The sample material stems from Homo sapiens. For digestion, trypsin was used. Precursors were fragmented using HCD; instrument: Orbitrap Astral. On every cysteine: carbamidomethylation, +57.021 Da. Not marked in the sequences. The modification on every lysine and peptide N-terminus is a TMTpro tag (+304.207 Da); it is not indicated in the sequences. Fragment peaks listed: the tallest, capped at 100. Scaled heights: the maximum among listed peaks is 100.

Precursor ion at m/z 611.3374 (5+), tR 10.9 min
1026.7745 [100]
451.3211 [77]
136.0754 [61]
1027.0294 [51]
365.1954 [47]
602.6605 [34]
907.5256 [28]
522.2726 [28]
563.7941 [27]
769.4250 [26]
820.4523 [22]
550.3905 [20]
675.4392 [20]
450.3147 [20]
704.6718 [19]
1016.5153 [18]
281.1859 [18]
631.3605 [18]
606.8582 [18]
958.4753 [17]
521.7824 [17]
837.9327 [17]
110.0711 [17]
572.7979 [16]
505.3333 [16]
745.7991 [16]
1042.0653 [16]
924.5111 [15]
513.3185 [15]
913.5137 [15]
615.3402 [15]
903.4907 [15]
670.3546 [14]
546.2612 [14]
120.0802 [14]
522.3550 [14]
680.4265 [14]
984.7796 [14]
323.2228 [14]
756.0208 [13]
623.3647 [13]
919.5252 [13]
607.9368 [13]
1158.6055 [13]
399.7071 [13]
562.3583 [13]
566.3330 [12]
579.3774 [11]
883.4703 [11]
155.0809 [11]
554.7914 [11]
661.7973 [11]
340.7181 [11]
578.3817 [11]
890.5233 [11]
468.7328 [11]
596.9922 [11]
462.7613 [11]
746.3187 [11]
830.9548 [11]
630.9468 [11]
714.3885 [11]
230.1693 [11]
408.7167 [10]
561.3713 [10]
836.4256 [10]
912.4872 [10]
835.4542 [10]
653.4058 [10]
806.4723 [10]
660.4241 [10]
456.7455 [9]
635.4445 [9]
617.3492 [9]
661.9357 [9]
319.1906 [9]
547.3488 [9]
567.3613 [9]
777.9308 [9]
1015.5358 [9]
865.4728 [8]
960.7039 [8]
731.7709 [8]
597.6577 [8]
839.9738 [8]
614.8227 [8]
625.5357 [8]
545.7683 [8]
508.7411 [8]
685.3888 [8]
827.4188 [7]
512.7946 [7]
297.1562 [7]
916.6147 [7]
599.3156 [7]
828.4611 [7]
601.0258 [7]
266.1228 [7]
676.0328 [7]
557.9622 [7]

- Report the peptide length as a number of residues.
  The peptide is 21 residues long.

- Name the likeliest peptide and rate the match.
  AHTDSLNTLVALHQLYQYTQK [very high]

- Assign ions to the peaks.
  m/z 451.3211: y1
m/z 579.3774: y2
m/z 680.4265: y3
m/z 340.7181: y3^2
m/z 513.3185: b2
m/z 365.1954: b4^2
m/z 408.7167: b5^2
m/z 522.2726: b7^2
m/z 572.7979: b8^2
m/z 714.3885: b11^2
m/z 903.4907: b14^2
m/z 602.6605: b14^3
m/z 562.3583: y2-NH3
m/z 615.3402: y7-H2O^2
m/z 839.9738: y11-H2O^2
m/z 399.7071: b5-H2O^2
m/z 563.7941: b8-H2O^2
m/z 670.3546: b10-NH3^2
m/z 830.9548: b13-NH3^2
m/z 607.9368: p-NH3^5
m/z 110.0711: imm(H)
m/z 136.0754: imm(Y)

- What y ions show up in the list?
  y1, y2 and y3.

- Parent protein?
  Plexin-B2 (PLXNB2, O15031), residues 1780 to 1800.